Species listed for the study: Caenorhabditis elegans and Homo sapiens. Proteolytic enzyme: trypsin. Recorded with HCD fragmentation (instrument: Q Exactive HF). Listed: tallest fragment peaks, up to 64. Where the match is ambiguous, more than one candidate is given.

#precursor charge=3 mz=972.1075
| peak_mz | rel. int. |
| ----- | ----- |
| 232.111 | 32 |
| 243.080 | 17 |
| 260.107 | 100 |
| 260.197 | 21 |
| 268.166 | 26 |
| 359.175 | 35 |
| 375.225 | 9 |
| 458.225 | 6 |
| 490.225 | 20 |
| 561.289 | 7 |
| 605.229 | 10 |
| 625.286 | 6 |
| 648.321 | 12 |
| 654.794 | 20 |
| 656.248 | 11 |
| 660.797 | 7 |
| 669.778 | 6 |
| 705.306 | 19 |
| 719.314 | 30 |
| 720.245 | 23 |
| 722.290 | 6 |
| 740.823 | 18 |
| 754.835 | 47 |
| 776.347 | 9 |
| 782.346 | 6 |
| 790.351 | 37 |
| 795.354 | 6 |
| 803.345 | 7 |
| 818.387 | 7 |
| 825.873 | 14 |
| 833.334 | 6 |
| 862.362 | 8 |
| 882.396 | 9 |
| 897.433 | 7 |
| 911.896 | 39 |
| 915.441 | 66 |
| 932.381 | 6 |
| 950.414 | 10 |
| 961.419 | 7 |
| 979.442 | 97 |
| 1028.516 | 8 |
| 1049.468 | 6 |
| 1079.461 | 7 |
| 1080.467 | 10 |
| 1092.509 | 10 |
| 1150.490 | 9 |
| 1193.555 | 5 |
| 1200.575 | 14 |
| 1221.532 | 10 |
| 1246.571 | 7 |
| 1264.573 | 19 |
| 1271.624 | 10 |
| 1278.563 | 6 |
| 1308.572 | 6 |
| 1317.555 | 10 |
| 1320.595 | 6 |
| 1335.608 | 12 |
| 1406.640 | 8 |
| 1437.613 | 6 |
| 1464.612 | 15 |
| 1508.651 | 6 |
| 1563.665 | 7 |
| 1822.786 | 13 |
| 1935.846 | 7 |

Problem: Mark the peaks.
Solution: 260.197 y2, 375.225 y3, 561.289 y5, 648.321 y6, 795.354 y7, 882.396 y8, 979.442 y9, 490.225 y9 2+, 1092.509 y10, 1264.573 y12, 1335.608 y13, 1406.640 y14, 1278.563 y24 2+, 260.107 b2, 359.175 b3, 1080.467 b9, 1193.555 b10, 1308.572 b11, 654.794 b11 2+, 1437.613 b12, 719.314 b12 2+, 1508.651 b13, 754.835 b13 2+, 790.351 b14 2+, 825.873 b15 2+, 1822.786 b17, 911.896 b17 2+, 1935.846 b18, 818.387 y8-CH4SO, 915.441 y9-CH4SO, 961.419 y9-H2O, 458.225 y9-CH4SO 2+, 1200.575 y12-CH4SO, 1246.571 y12-H2O, 232.111 a2

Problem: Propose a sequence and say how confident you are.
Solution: VC(cam)VFGDQHHLDEAAAGDIPSM(ox)SADDLK (0.99)